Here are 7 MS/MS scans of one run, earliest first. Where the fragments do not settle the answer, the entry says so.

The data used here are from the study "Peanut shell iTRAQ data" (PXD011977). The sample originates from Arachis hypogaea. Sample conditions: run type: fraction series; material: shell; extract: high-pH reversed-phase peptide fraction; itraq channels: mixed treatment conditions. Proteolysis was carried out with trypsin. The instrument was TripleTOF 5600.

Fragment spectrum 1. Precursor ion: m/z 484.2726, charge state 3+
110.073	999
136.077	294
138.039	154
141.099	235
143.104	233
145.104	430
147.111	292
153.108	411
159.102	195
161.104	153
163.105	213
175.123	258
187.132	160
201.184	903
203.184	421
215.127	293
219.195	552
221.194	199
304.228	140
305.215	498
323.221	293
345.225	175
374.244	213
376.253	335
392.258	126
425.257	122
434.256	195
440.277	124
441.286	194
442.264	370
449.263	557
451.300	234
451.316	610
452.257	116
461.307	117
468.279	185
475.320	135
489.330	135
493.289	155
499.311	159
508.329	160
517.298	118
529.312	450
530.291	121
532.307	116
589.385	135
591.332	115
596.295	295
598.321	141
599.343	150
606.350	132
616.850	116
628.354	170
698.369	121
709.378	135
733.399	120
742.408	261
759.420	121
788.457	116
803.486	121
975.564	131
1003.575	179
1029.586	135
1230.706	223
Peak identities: 449.263 (b_2), 529.312 (y_5), 596.295 (b_3), 742.408 (y_7), 345.225 (y_3), 709.378 (b_4), 425.257 (y_4-NH3), 759.420 (b_5-CH4SO), 530.291 (y_10++)
Likeliest peptide: (itraq8)-SGM(ox)LNVSPIGR
P(correct): 0.80
Lower-ranked matches: something unlisted (0.20)

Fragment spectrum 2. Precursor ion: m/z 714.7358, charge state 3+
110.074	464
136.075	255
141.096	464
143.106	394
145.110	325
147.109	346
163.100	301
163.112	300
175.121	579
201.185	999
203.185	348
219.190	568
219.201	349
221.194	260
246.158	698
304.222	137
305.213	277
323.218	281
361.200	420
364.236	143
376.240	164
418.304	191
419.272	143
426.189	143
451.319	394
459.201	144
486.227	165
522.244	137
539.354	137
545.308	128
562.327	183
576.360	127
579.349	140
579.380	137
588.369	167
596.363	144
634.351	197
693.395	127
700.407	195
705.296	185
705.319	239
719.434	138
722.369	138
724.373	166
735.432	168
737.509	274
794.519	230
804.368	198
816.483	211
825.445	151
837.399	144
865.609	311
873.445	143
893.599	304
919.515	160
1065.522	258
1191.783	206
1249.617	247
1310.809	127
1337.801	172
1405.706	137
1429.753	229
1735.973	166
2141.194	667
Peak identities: 246.158 (y_2), 175.121 (y_1), 865.609 (a_3), 893.599 (b_3), 305.213 (intact tag), 737.509 (b_1), 1249.617 (y_11), 705.319 (y_6), 794.519 (b_2), 1191.783 (b_6), 1405.706 (y_13)
Likeliest peptide: (itraq8)-K(itraq8)GVAINFVTQDDAR
P(correct): 0.99
Share of listed intensity explained: 21%
Backbone bonds with an ion: 7 of 13
Stretches of unproven order: A4-N6, F7-V8, T9-D12

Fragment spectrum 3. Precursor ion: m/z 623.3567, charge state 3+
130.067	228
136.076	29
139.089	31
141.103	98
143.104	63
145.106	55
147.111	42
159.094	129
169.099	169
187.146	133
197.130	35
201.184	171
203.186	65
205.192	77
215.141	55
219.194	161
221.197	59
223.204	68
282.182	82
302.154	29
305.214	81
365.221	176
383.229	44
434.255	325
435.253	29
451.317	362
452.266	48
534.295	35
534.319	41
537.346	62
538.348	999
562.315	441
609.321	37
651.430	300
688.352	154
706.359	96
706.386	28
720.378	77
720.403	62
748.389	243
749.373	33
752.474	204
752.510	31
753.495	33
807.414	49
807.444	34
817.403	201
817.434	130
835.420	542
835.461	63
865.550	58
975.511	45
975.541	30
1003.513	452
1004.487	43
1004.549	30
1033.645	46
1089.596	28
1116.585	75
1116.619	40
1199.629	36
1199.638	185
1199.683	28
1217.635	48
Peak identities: 538.348 (y_2), 835.420 (b_4), 1003.513 (b_6), 562.315 (b_2), 451.317 (y_1), 434.255 (b_1), 651.430 (y_3), 748.389 (b_3), 752.474 (y_4), 817.403 (b_4-H2O), 1199.638 (b_8-H2O), 159.094 (Imm-W), 282.182 (int. PAL), 1116.585 (b_7), 720.403 (a_3), 865.550 (y_5), 1217.635 (b_8), 1033.645 (y_7), 975.511 (a_6), 383.229 (int. PALT), 534.319 (a_2)
Likeliest peptide: (itraq8)-EQWSPALTISK(itraq8)
P(correct): 0.99
Share of listed intensity explained: 62%
Backbone bonds with an ion: 9 of 10
Stretches of unproven order: P5-A6

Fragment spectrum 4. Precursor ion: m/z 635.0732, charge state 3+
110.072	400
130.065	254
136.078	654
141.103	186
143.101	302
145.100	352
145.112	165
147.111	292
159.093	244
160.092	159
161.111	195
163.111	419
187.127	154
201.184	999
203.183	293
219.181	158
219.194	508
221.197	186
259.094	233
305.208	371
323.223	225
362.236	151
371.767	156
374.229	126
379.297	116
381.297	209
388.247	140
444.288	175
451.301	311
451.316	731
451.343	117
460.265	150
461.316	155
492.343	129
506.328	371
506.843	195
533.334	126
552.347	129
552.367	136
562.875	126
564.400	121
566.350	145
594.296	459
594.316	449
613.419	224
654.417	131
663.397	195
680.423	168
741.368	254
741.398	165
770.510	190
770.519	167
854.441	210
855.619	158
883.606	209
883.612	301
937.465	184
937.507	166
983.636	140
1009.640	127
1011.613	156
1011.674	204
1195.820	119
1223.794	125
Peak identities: 451.316 (y_1), 506.328 (b_6++), 883.606 (b_5), 1011.674 (b_6), 663.397 (y_3-NH3), 680.423 (y_3), 770.519 (b_4), 461.316 (b_1), 552.367 (y_2), 654.417 (b_3-NH3), 562.875 (b_7++), 1223.794 (b_8), 1195.820 (a_8)
Likeliest peptide: (itraq8)-RPLVLQLVQTK(itraq8)
P(correct): 0.99
Share of listed intensity explained: 19%
Backbone bonds with an ion: 8 of 10
Stretches of unproven order: P2-V4

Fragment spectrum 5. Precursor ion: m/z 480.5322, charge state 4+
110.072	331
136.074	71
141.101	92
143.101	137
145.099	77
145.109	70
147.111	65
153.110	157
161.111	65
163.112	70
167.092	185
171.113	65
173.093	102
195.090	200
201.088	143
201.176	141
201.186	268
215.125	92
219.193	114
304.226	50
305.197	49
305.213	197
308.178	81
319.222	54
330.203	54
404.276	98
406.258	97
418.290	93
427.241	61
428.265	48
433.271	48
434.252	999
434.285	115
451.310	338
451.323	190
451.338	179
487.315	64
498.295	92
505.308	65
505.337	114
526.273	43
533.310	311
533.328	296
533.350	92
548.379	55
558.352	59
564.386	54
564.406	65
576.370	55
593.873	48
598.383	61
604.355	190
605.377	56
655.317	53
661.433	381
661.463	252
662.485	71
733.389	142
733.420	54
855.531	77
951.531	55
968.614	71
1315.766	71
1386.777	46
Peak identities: 434.252 (b_1), 110.072 (Imm-H), 533.328 (b_2), 661.463 (y_3), 305.213 (intact tag), 604.355 (b_3), 451.323 (y_1), 434.285 (y_1-NH3), 505.337 (a_2), 406.258 (a_1), 855.531 (y_5), 968.614 (y_6), 1315.766 (y_9), 564.406 (y_2), 558.352 (y_7++), 576.370 (a_3), 428.265 (y_5++), 593.873 (y_8++)
Likeliest peptide: (itraq8)-EVAEAFLGHPIK(itraq8)
P(correct): 0.99
Share of listed intensity explained: 40%
Backbone bonds with an ion: 10 of 11
Stretches of unproven order: G8-H9

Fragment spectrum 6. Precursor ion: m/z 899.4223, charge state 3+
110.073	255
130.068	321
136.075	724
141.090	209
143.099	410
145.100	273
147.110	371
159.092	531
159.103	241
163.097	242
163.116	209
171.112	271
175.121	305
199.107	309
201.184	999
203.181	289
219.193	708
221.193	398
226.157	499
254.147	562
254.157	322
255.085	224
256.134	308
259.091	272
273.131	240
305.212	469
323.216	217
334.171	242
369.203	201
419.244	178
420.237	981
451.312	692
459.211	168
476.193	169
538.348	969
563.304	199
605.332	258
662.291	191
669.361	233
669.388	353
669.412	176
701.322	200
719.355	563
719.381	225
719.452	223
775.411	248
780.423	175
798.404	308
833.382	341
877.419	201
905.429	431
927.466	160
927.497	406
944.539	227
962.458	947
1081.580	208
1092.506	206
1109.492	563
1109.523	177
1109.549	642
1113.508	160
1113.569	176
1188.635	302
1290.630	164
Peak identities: 136.075 (Imm-Y), 305.212 (intact tag), 175.121 (y_1), 159.103 (y_3++)
Likeliest peptide: (itraq8)-ETLAFFM(ox)VATYGDGEPTDNAAR
P(correct): 0.50
Lower-ranked matches: (itraq8)-NGQNWGFPTYNWEEMSK(itraq8) (0.15); something unlisted (0.35)
More than one peptide fits the precursor and some of the fragments.

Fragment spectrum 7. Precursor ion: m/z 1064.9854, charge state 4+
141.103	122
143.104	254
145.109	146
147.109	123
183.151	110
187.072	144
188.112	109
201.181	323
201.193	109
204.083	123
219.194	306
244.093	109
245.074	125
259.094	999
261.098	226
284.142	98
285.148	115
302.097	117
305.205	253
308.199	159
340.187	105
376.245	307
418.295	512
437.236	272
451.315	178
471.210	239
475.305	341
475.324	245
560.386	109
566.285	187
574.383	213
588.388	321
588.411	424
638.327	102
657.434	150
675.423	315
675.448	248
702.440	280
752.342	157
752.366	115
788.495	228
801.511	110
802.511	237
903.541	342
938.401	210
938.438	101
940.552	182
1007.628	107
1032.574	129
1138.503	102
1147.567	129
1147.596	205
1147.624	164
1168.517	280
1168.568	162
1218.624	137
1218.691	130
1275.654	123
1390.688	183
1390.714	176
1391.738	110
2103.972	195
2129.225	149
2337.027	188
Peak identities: 418.295 (b_1), 588.411 (b_3), 903.541 (b_6), 675.423 (b_4), 475.324 (b_2), 1390.688 (b_11), 1147.624 (b_8), 657.434 (b_4-H2O), 1032.574 (b_7), 1275.654 (b_10)
Likeliest peptide: (itraq8)-LGLSIDEDAGDVDADMPPLEEADADAEGSK(itraq8)MEEVD
P(correct): 0.90
Share of listed intensity explained: 20%
Backbone bonds with an ion: 9 of 34
Stretches of unproven order: I5-D6, A9-G10, V12-D35